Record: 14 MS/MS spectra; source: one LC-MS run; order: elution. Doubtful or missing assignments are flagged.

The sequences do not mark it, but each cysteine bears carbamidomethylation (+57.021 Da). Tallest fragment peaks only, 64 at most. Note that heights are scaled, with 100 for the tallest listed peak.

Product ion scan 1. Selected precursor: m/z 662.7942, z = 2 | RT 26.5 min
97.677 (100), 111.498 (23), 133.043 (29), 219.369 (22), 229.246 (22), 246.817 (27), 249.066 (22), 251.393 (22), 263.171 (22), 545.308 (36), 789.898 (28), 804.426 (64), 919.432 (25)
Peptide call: SGTCDTASPTATR
Estimated probability: 0.90
Protein's organism: Leishmania tarentolae
Assigned peaks:
97.677 100 n/a
111.498 23 n/a
133.043 29 C(cam) immonium
219.369 22 n/a
229.246 22 n/a
246.817 27 n/a
249.066 22 n/a
251.393 22 n/a
263.171 22 n/a
545.308 36 y5
789.898 28 n/a
804.426 64 y8
919.432 25 y9

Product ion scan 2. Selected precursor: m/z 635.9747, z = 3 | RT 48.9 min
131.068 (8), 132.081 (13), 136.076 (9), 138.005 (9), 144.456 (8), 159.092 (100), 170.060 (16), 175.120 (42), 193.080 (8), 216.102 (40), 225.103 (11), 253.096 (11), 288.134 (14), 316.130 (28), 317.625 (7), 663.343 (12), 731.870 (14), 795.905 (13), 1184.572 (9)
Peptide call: WEQGHSHRPQPYVER
Estimated probability: 0.90
Protein's organism: Leishmania tarentolae
Assigned peaks:
131.068 8 n/a
132.081 13 n/a
136.076 9 Y immonium
138.005 9 n/a
144.456 8 n/a
159.092 100 W immonium
170.060 16 n/a
175.120 42 y1
193.080 8 n/a
216.102 40 n/a
225.103 11 n/a
253.096 11 n/a
288.134 14 a2
316.130 28 b2
317.625 7 n/a
663.343 12 y5
731.870 14 y12++
795.905 13 y13++
1184.572 9 n/a

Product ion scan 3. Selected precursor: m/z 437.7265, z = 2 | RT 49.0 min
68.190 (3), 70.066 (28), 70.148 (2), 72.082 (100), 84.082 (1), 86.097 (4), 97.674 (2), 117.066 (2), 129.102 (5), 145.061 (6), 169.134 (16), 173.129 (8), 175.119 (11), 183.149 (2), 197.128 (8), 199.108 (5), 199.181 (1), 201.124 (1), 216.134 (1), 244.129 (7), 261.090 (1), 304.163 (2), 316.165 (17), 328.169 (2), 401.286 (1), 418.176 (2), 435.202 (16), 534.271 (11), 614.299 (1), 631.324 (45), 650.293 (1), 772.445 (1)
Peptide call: SGVPVMER
Estimated probability: 0.99
Protein's organism: Leishmania tarentolae
Assigned peaks:
68.190 3 n/a
70.066 28 P immonium
70.148 2 n/a
72.082 100 V immonium
84.082 1 n/a
86.097 4 n/a
97.674 2 n/a
117.066 2 a2
129.102 5 n/a
145.061 6 b2
169.134 16 int. VP-CO
173.129 8 n/a
175.119 11 y1
183.149 2 n/a
197.128 8 int. VP
199.108 5 n/a
199.181 1 n/a
201.124 1 n/a
216.134 1 a3
244.129 7 b3
261.090 1 int. ME
304.163 2 y2
316.165 17 y5++
328.169 2 int. PVM
401.286 1 n/a
418.176 2 y3-NH3
435.202 16 y3
534.271 11 y4
614.299 1 y5-NH3
631.324 45 y5
650.293 1 n/a
772.445 1 n/a

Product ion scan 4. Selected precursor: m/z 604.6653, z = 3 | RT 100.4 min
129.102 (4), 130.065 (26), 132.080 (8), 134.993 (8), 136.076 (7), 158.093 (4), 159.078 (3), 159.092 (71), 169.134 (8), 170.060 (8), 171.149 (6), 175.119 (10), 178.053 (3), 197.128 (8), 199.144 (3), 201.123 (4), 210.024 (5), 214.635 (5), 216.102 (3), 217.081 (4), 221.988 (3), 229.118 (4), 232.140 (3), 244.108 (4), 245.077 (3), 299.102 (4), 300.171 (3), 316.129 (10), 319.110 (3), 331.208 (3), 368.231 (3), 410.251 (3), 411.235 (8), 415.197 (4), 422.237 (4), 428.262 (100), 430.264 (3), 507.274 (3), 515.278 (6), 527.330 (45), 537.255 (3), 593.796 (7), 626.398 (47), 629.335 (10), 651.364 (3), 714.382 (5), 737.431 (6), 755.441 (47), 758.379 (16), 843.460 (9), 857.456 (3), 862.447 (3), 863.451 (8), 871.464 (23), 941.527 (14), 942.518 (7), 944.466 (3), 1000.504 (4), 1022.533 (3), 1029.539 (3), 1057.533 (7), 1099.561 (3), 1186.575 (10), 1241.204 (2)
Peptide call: RKQTDELWEVVPVGR
Estimated probability: 0.99
Protein's organism: Leishmania tarentolae
Assigned peaks:
129.102 4 n/a
130.065 26 n/a
132.080 8 n/a
134.993 8 n/a
136.076 7 n/a
158.093 4 y1-NH3
159.078 3 n/a
159.092 71 W immonium
169.134 8 int. VP-CO
170.060 8 n/a
171.149 6 int. VV-CO
175.119 10 y1
178.053 3 n/a
197.128 8 int. VP
199.144 3 int. VV
201.123 4 int. EV-CO
210.024 5 n/a
214.635 5 y4++
216.102 3 n/a
217.081 4 int. TD
221.988 3 n/a
229.118 4 int. EV
232.140 3 y2
244.108 4 n/a
245.077 3 int. DE
299.102 4 n/a
300.171 3 int. LW
316.129 10 int. WE
319.110 3 n/a
331.208 3 y3
368.231 3 n/a
410.251 3 y4-H2O
411.235 8 y4-NH3
415.197 4 int. WEV
422.237 4 n/a
428.262 100 y4
430.264 3 n/a
507.274 3 n/a
515.278 6 n/a
527.330 45 y5
537.255 3 n/a
593.796 7 b9++
626.398 47 y6
629.335 10 b5
651.364 3 n/a
714.382 5 n/a
737.431 6 y7-H2O
755.441 47 y7
758.379 16 b6
843.460 9 n/a
857.456 3 n/a
862.447 3 n/a
863.451 8 n/a
871.464 23 b7
941.527 14 y8
942.518 7 n/a
944.466 3 n/a
1000.504 4 n/a
1022.533 3 n/a
1029.539 3 n/a
1057.533 7 b8
1099.561 3 n/a
1186.575 10 b9
1241.204 2 n/a

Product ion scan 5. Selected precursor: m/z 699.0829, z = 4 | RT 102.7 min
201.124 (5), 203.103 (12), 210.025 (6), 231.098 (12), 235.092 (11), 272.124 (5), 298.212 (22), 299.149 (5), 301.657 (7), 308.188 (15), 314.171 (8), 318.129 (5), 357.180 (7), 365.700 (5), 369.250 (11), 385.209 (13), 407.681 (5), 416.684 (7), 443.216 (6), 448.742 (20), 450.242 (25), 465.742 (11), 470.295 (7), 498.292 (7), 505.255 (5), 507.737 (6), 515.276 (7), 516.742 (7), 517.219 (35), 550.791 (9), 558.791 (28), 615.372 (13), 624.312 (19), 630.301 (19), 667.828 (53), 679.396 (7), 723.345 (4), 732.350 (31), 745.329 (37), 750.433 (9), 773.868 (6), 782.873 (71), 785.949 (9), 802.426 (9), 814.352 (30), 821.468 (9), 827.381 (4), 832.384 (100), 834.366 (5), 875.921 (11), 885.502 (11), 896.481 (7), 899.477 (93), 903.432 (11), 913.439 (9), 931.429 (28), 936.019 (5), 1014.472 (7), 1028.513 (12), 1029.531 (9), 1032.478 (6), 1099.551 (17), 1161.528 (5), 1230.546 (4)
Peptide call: MMDDDEDATGAAAAAAVHLSHAPTLRR
Estimated probability: 0.60
Assigned peaks:
201.124 5 n/a
203.103 12 n/a
210.025 6 n/a
231.098 12 n/a
235.092 11 a2
272.124 5 n/a
298.212 22 n/a
299.149 5 n/a
301.657 7 n/a
308.188 15 n/a
314.171 8 n/a
318.129 5 n/a
357.180 7 n/a
365.700 5 n/a
369.250 11 n/a
385.209 13 n/a
407.681 5 n/a
416.684 7 n/a
443.216 6 n/a
448.742 20 n/a
450.242 25 n/a
465.742 11 n/a
470.295 7 n/a
498.292 7 n/a
505.255 5 n/a
507.737 6 n/a
515.276 7 n/a
516.742 7 n/a
517.219 35 n/a
550.791 9 n/a
558.791 28 n/a
615.372 13 n/a
624.312 19 n/a
630.301 19 n/a
667.828 53 n/a
679.396 7 y12++
723.345 4 n/a
732.350 31 n/a
745.329 37 n/a
750.433 9 y14++
773.868 6 n/a
782.873 71 n/a
785.949 9 y15++
802.426 9 n/a
814.352 30 n/a
821.468 9 y16++
827.381 4 n/a
832.384 100 n/a
834.366 5 n/a
875.921 11 n/a
885.502 11 y18++
896.481 7 n/a
899.477 93 n/a
903.432 11 n/a
913.439 9 n/a
931.429 28 n/a
936.019 5 y19++
1014.472 7 n/a
1028.513 12 n/a
1029.531 9 n/a
1032.478 6 n/a
1099.551 17 n/a
1161.528 5 n/a
1230.546 4 n/a

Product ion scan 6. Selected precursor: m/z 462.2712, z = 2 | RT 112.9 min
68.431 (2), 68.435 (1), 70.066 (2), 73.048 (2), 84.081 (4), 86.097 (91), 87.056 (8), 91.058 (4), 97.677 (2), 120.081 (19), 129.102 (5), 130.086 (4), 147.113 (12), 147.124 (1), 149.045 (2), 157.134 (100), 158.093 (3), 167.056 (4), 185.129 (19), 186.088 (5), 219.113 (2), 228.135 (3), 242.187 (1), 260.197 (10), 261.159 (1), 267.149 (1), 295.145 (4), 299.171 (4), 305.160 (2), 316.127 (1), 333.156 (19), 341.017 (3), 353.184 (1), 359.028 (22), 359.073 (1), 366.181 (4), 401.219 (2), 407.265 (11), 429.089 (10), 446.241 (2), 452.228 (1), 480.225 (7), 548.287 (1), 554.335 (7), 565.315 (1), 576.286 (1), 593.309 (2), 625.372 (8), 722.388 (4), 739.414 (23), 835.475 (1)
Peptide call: ALNAFFLK
Estimated probability: 0.99
Protein's organism: Leishmania tarentolae
Assigned peaks:
68.431 2 n/a
68.435 1 n/a
70.066 2 n/a
73.048 2 n/a
84.081 4 K-NH3 immonium
86.097 91 L/I immonium
87.056 8 N immonium
91.058 4 n/a
97.677 2 n/a
120.081 19 F immonium
129.102 5 y1-H2O
130.086 4 y1-NH3
147.113 12 y1
147.124 1 n/a
149.045 2 n/a
157.134 100 a2
158.093 3 int. NA-CO
167.056 4 n/a
185.129 19 b2
186.088 5 int. NA
219.113 2 int. AF
228.135 3 int. LN
242.187 1 y2-H2O
260.197 10 y2
261.159 1 int. FL
267.149 1 int. FF-CO
295.145 4 int. FF
299.171 4 b3
305.160 2 n/a
316.127 1 n/a
333.156 19 int. NAF
341.017 3 n/a
353.184 1 b4-NH3
359.028 22 n/a
359.073 1 n/a
366.181 4 int. AFF
401.219 2 n/a
407.265 11 y3
429.089 10 n/a
446.241 2 int. LNAF
452.228 1 n/a
480.225 7 int. NAFF
548.287 1 n/a
554.335 7 y4
565.315 1 n/a
576.286 1 n/a
593.309 2 n/a
625.372 8 y5
722.388 4 y6-NH3
739.414 23 y6
835.475 1 y7-NH3

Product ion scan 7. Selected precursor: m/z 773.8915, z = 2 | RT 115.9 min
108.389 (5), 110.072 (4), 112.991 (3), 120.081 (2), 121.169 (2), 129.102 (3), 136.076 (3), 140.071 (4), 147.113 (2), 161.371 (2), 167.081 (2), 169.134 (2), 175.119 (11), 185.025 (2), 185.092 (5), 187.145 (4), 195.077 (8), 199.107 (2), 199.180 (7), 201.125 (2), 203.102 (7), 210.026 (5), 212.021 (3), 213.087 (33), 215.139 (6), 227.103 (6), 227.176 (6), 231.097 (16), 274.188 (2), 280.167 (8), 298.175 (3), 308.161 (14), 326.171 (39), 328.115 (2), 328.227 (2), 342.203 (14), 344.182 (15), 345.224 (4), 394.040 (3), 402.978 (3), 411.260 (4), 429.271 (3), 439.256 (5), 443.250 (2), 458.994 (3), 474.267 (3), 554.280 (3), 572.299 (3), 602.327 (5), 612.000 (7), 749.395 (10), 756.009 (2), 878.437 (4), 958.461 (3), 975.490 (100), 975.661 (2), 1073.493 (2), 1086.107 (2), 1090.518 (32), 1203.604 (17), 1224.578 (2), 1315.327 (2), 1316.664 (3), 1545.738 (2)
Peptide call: ETLLDPEFQEAVR
Estimated probability: 0.99
Protein's organism: Leishmania tarentolae
Assigned peaks:
108.389 5 n/a
110.072 4 n/a
112.991 3 n/a
120.081 2 F immonium
121.169 2 n/a
129.102 3 n/a
136.076 3 n/a
140.071 4 n/a
147.113 2 n/a
161.371 2 n/a
167.081 2 n/a
169.134 2 n/a
175.119 11 y1
185.025 2 n/a
185.092 5 n/a
187.145 4 int. TL-CO
195.077 8 n/a
199.107 2 int. PE-CO
199.180 7 int. LL-CO
201.125 2 n/a
203.102 7 a2
210.026 5 n/a
212.021 3 n/a
213.087 33 b2-H2O
215.139 6 int. TL
227.103 6 int. PE
227.176 6 int. LL
231.097 16 b2
274.188 2 y2
280.167 8 n/a
298.175 3 n/a
308.161 14 n/a
326.171 39 b3-H2O
328.115 2 n/a
328.227 2 n/a
342.203 14 int. LLD
344.182 15 b3
345.224 4 y3
394.040 3 n/a
402.978 3 n/a
411.260 4 n/a
429.271 3 n/a
439.256 5 b4-H2O
443.250 2 int. TLLD
458.994 3 n/a
474.267 3 y4
554.280 3 b5-H2O
572.299 3 b5
602.327 5 y5
612.000 7 n/a
749.395 10 y6
756.009 2 n/a
878.437 4 y7
958.461 3 y8-NH3
975.490 100 y8
975.661 2 n/a
1073.493 2 y9-NH3
1086.107 2 n/a
1090.518 32 y9
1203.604 17 y10
1224.578 2 n/a
1315.327 2 n/a
1316.664 3 n/a
1545.738 2 n/a

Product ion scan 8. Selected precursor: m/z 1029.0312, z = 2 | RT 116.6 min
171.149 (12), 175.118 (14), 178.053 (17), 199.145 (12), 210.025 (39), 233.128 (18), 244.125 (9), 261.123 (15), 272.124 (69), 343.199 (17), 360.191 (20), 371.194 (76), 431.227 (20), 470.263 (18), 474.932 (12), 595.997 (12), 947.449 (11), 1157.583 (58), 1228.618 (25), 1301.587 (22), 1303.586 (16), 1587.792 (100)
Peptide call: GDVVVPYVAPLPTEDAGTTR
Estimated probability: 0.90
Protein's organism: Leishmania tarentolae
Assigned peaks:
171.149 12 int. VV-CO
175.118 14 y1
178.053 17 n/a
199.145 12 int. VV
210.025 39 n/a
233.128 18 int. PY-CO
244.125 9 a3
261.123 15 int. PY
272.124 69 b3
343.199 17 a4
360.191 20 y3-NH3
371.194 76 b4
431.227 20 int. PYVA
470.263 18 b5
474.932 12 n/a
595.997 12 n/a
947.449 11 y9
1157.583 58 y11
1228.618 25 y12
1301.587 22 n/a
1303.586 16 n/a
1587.792 100 y15

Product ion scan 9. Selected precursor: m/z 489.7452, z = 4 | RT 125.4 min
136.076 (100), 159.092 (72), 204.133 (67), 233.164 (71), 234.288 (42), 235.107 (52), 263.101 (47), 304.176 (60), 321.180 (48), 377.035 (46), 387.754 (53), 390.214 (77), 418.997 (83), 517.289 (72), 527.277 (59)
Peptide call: FRVNKDFIDYMHWGK
Estimated probability: 0.90
Protein's organism: Leishmania tarentolae
Assigned peaks:
136.076 100 Y immonium
159.092 72 W immonium
204.133 67 y2
233.164 71 n/a
234.288 42 n/a
235.107 52 int. DF-CO
263.101 47 int. DF
304.176 60 b2
321.180 48 n/a
377.035 46 n/a
387.754 53 n/a
390.214 77 y3
418.997 83 n/a
517.289 72 b4
527.277 59 y4

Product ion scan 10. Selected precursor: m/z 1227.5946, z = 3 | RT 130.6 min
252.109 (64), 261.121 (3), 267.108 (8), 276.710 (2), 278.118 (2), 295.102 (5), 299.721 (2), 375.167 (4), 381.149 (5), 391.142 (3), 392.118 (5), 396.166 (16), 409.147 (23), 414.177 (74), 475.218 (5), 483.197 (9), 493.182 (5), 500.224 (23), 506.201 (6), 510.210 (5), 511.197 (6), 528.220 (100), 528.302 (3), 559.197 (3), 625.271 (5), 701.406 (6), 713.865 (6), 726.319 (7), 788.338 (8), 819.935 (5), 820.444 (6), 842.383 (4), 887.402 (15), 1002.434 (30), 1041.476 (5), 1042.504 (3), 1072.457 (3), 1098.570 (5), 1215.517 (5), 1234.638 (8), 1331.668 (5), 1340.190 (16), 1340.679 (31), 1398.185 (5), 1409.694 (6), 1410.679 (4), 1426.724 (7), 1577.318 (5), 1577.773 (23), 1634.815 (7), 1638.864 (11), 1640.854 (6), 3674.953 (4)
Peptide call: FEHNPYVDPDGVDVTELDVLPFNTHEQIRER
Estimated probability: 0.90
Protein's organism: Leishmania tarentolae
Assigned peaks:
252.109 64 int. HN
261.121 3 int. PY
267.108 8 int. EH
276.710 2 n/a
278.118 2 n/a
295.102 5 n/a
299.721 2 n/a
375.167 4 int. NPY
381.149 5 int. EHN
391.142 3 n/a
392.118 5 n/a
396.166 16 b3-H2O
409.147 23 n/a
414.177 74 b3
475.218 5 int. PYVD
483.197 9 n/a
493.182 5 n/a
500.224 23 a4
506.201 6 n/a
510.210 5 b4-H2O
511.197 6 b4-NH3
528.220 100 b4
528.302 3 n/a
559.197 3 n/a
625.271 5 b5
701.406 6 y5
713.865 6 y11++
726.319 7 int. PFNTHE
788.338 8 b6
819.935 5 y13++
820.444 6 n/a
842.383 4 n/a
887.402 15 b7
1002.434 30 b8
1041.476 5 n/a
1042.504 3 n/a
1072.457 3 n/a
1098.570 5 y18++
1215.517 5 n/a
1234.638 8 n/a
1331.668 5 y23-NH3++
1340.190 16 y23++
1340.679 31 n/a
1398.185 5 n/a
1409.694 6 y11-NH3
1410.679 4 n/a
1426.724 7 y11
1577.318 5 n/a
1577.773 23 n/a
1634.815 7 n/a
1638.864 11 y13
1640.854 6 n/a
3674.953 4 n/a

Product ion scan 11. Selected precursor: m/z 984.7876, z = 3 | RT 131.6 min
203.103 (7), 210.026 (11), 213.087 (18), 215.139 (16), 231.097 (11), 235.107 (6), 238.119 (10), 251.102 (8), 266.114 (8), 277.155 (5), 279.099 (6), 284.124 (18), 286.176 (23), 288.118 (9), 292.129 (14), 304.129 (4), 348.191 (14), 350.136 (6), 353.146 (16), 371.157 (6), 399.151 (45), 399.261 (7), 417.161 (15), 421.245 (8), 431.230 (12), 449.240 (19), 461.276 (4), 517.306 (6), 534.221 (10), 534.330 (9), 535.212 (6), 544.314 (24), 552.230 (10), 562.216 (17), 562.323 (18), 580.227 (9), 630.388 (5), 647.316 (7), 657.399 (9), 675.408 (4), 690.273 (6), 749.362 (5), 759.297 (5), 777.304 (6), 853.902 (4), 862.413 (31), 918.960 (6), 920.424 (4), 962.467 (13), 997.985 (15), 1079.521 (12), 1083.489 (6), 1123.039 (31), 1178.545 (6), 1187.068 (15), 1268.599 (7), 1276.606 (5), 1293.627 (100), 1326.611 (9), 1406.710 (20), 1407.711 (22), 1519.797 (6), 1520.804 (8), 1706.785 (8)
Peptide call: ETADYQSYASIPEGERSSWSAWYLR
Estimated probability: 0.90
Protein's organism: Leishmania tarentolae
Assigned peaks:
203.103 7 a2
210.026 11 n/a
213.087 18 b2-H2O
215.139 16 n/a
231.097 11 b2
235.107 6 int. YA
238.119 10 n/a
251.102 8 int. SY
266.114 8 n/a
277.155 5 int. YL
279.099 6 int. DY
284.124 18 b3-H2O
286.176 23 n/a
288.118 9 int. TAD
292.129 14 int. YQ
304.129 4 n/a
348.191 14 n/a
350.136 6 int. ADY
353.146 16 n/a
371.157 6 n/a
399.151 45 b4-H2O
399.261 7 n/a
417.161 15 b4
421.245 8 n/a
431.230 12 n/a
449.240 19 n/a
461.276 4 n/a
517.306 6 n/a
534.221 10 n/a
534.330 9 n/a
535.212 6 n/a
544.314 24 n/a
552.230 10 a5
562.216 17 b5-H2O
562.323 18 n/a
580.227 9 b5
630.388 5 n/a
647.316 7 n/a
657.399 9 n/a
675.408 4 n/a
690.273 6 b6-H2O
749.362 5 y12++
759.297 5 n/a
777.304 6 b7-H2O
853.902 4 y14-NH3++
862.413 31 y14++
918.960 6 y15++
920.424 4 n/a
962.467 13 y16++
997.985 15 y17++
1079.521 12 y18++
1083.489 6 n/a
1123.039 31 y19++
1178.545 6 y20-NH3++
1187.068 15 y20++
1268.599 7 y21++
1276.606 5 n/a
1293.627 100 n/a
1326.611 9 n/a
1406.710 20 n/a
1407.711 22 n/a
1519.797 6 n/a
1520.804 8 n/a
1706.785 8 y14-NH3

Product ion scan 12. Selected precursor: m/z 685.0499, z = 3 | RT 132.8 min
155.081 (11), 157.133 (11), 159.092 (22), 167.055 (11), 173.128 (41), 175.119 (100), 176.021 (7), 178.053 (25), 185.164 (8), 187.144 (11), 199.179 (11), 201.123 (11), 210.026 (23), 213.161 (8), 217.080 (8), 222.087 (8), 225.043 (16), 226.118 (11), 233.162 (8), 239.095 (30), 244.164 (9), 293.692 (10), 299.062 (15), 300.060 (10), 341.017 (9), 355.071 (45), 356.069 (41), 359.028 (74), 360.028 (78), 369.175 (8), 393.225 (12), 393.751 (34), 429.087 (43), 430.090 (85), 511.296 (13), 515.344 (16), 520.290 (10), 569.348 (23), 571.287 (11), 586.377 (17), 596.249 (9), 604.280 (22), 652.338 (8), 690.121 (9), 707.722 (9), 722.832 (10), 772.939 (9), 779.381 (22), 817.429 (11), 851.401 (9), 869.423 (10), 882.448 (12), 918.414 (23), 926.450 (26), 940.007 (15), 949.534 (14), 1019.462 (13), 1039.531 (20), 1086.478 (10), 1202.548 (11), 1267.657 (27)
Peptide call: [-17.0265]-QSPQRAQFLLDTVAALRR
Estimated probability: 0.90
Protein's organism: Leishmania tarentolae
Assigned peaks:
155.081 11 n/a
157.133 11 n/a
159.092 22 n/a
167.055 11 n/a
173.128 41 n/a
175.119 100 y1
176.021 7 n/a
178.053 25 n/a
185.164 8 n/a
187.144 11 n/a
199.179 11 n/a
201.123 11 n/a
210.026 23 n/a
213.161 8 n/a
217.080 8 n/a
222.087 8 n/a
225.043 16 n/a
226.118 11 n/a
233.162 8 n/a
239.095 30 n/a
244.164 9 n/a
293.692 10 y5++
299.062 15 n/a
300.060 10 n/a
341.017 9 n/a
355.071 45 n/a
356.069 41 n/a
359.028 74 n/a
360.028 78 n/a
369.175 8 n/a
393.225 12 n/a
393.751 34 y7++
429.087 43 n/a
430.090 85 n/a
511.296 13 n/a
515.344 16 y4
520.290 10 n/a
569.348 23 y5-NH3
571.287 11 n/a
586.377 17 y5
596.249 9 n/a
604.280 22 n/a
652.338 8 n/a
690.121 9 n/a
707.722 9 n/a
722.832 10 n/a
772.939 9 n/a
779.381 22 b7
817.429 11 n/a
851.401 9 n/a
869.423 10 n/a
882.448 12 n/a
918.414 23 n/a
926.450 26 b8
940.007 15 b17++
949.534 14 n/a
1019.462 13 n/a
1039.531 20 b9
1086.478 10 n/a
1202.548 11 n/a
1267.657 27 b11

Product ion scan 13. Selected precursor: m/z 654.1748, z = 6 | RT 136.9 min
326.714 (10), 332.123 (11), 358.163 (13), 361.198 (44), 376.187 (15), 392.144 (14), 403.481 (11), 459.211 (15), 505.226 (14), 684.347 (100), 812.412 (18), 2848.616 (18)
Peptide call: LFDELTALGARPDIASVETLHTVLEHAAHQPPEWR
Estimated probability: 0.60
Assigned peaks:
326.714 10 n/a
332.123 11 n/a
358.163 13 int. DEL
361.198 44 y2
376.187 15 b3
392.144 14 int. FDE
403.481 11 n/a
459.211 15 int. DELT
505.226 14 b4
684.347 100 y5
812.412 18 y6
2848.616 18 n/a

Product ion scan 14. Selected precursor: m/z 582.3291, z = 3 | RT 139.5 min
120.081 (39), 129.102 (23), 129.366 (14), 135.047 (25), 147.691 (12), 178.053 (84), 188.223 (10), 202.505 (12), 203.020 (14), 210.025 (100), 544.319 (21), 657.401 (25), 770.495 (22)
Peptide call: [-17.0265]-QALLQSVDHLLQLQR
Estimated probability: 0.60
Assigned peaks:
120.081 39 n/a
129.102 23 n/a
129.366 14 n/a
135.047 25 n/a
147.691 12 n/a
178.053 84 n/a
188.223 10 n/a
202.505 12 n/a
203.020 14 n/a
210.025 100 n/a
544.319 21 y4
657.401 25 y5
770.495 22 y6

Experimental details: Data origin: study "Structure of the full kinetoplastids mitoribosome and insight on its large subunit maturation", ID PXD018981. Species in the dataset: Leishmania tarentolae and Trypanosoma cruzi cruzi. Digestion protease: trypsin. MS/MS on Q Exactive, fragmentation by HCD.